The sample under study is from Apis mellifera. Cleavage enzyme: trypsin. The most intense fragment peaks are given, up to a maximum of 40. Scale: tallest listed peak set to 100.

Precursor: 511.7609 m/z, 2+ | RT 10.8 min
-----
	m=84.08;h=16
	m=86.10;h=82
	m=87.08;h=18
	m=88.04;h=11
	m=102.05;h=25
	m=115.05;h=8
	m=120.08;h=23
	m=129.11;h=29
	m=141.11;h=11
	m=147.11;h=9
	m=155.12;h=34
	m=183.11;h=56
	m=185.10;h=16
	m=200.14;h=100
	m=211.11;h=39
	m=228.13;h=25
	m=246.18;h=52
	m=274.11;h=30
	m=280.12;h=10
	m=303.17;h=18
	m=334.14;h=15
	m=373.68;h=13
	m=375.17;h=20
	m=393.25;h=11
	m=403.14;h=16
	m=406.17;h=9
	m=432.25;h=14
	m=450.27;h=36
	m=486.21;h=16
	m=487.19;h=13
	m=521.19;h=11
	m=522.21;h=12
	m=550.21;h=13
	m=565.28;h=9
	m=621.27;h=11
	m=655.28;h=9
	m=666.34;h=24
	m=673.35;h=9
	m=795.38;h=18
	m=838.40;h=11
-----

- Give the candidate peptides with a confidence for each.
  NLETDGFVK
Match probability: 99%

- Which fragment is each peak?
  y1	147.11
y2	246.18
y3	393.25
y4	450.27
y5	565.28
y6	666.34
y7	795.38
b2	228.13
y4-H2O	432.25
b2-NH3	211.11
a2	200.14
internal TDG	274.11
internal ETDG	403.14
imm K-NH3	84.08
imm L/I	86.10
imm D	88.04
imm E	102.05
imm F	120.08

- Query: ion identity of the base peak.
  Ion: a2. m/z: 200.14. Corresponds to the first 2 residues (NL), charge 1+, minus CO.

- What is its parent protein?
  Dihydrolipoyl dehydrogenase (LOC102655391, A0A7M7MTH1), residues 430 to 438 (not unique: other genes encoding it, 1).

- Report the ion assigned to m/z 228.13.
  Ion b2 is the peak at m/z 228.13: the first 2 residues (NL), charge 1+.

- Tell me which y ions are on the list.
  y1, y2, y3, y4, y5, y6 and y7.